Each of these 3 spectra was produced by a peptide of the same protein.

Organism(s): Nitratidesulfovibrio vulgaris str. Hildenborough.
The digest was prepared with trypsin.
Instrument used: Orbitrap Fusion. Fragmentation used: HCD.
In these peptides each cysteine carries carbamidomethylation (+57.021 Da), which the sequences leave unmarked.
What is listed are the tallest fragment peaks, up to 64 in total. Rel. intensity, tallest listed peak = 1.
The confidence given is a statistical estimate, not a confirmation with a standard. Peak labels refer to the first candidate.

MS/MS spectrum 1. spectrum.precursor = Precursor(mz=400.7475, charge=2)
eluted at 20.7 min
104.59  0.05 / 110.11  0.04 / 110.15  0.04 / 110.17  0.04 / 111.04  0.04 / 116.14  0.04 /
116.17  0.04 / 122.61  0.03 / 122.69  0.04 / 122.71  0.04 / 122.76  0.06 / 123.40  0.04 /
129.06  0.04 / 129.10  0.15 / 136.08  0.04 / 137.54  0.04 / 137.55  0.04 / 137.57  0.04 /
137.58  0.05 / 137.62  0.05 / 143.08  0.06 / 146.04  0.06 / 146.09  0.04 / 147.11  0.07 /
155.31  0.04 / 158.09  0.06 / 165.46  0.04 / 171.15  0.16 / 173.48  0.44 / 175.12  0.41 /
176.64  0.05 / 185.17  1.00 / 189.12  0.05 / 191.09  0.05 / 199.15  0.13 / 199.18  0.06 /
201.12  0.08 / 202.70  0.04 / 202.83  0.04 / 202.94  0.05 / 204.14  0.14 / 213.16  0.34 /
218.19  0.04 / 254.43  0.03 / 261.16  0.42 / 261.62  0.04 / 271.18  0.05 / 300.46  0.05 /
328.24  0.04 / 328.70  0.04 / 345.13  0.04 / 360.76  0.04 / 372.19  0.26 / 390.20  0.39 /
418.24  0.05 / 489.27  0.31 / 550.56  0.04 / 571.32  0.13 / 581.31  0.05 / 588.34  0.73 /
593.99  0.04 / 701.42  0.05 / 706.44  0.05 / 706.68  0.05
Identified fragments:
129.10: y1-H2O
147.11: y1
171.15: internal-VV-CO
185.17: a2
199.15: internal-VV
204.14: y2
213.16: b2
261.16: y3
372.19: y4-H2O
390.20: y4
489.27: y5
588.34: y6
701.42: y7
Putative IDs:
* VIVVEGGK (secure)

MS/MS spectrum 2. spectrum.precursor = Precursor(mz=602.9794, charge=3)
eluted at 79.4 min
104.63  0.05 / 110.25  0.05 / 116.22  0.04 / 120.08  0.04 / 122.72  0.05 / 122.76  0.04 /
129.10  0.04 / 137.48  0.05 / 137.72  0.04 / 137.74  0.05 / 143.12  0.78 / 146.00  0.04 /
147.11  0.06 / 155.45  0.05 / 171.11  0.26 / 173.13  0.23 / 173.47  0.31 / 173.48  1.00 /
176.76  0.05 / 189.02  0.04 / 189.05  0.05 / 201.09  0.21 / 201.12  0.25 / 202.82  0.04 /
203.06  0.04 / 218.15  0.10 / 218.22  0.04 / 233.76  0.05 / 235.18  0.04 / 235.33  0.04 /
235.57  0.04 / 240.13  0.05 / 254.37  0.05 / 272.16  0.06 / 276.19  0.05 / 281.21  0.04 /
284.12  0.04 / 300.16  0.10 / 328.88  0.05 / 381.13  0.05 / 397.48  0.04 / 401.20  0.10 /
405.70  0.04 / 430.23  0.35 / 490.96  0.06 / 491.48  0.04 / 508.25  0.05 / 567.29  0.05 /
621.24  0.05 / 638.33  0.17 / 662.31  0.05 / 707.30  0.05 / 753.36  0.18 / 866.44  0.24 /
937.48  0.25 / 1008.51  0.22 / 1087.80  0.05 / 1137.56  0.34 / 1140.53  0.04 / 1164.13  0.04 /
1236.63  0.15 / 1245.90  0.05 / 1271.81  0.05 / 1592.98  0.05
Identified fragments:
129.10: y1-H2O
143.12: a2
147.11: y1
171.11: b2
201.09: internal-AE
201.12: y2-NH3
218.15: y2
240.13: b3-H2O
272.16: internal-SLA
284.12: internal-PDA
300.16: internal-AEV
401.20: internal-SLAE
430.23: y4
567.29: y5
638.33: y6
753.36: y7
866.44: y8
937.48: y9
1008.51: y10
1137.56: y11
1236.63: y12
Putative IDs:
* AVSLAEVEAALDAHPDAK (secure)

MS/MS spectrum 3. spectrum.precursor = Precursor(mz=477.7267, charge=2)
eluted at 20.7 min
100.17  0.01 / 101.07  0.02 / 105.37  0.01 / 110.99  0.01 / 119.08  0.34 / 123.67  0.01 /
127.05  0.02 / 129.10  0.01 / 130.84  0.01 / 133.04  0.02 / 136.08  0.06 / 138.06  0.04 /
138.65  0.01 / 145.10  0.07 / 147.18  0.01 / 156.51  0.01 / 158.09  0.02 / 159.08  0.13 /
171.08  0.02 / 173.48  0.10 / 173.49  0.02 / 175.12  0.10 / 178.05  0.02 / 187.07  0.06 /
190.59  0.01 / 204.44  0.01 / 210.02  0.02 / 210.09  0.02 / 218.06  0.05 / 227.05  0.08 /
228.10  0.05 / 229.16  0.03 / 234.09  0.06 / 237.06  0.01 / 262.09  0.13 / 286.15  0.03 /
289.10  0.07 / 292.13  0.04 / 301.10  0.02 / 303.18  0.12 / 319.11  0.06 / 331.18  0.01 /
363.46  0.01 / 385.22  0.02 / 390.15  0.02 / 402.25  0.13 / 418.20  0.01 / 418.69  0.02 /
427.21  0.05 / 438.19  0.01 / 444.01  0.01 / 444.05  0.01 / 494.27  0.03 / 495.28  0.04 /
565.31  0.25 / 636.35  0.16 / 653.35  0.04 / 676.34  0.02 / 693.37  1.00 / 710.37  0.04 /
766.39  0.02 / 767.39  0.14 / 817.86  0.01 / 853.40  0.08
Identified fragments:
133.04: immonium C(cam)
136.08: immonium Y
158.09: y1-NH3
175.12: y1
218.06: internal-CG
234.09: a2
262.09: b2
286.15: y3-NH3
289.10: internal-CGA
292.13: internal-GAY
301.10: b3-H2O
303.18: y3
319.11: b3
385.22: y4-NH3
390.15: b4
402.25: y4
418.69: y8-NH3(2+)
427.21: y8(2+)
565.31: y5
636.35: y6
676.34: y7-NH3
693.37: y7
853.40: y8
Putative IDs:
* TCGAYVGAR (secure)

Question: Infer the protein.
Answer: Aminotransferase, class V (DVU_0494, Q72ES5).

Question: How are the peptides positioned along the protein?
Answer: VIVVEGGK (81-88), AVSLAEVEAALDAHPDAK (114-131), TCGAYVGAR (359-367).

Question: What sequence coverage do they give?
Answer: Sequence coverage is 9% (35 of 389 residues).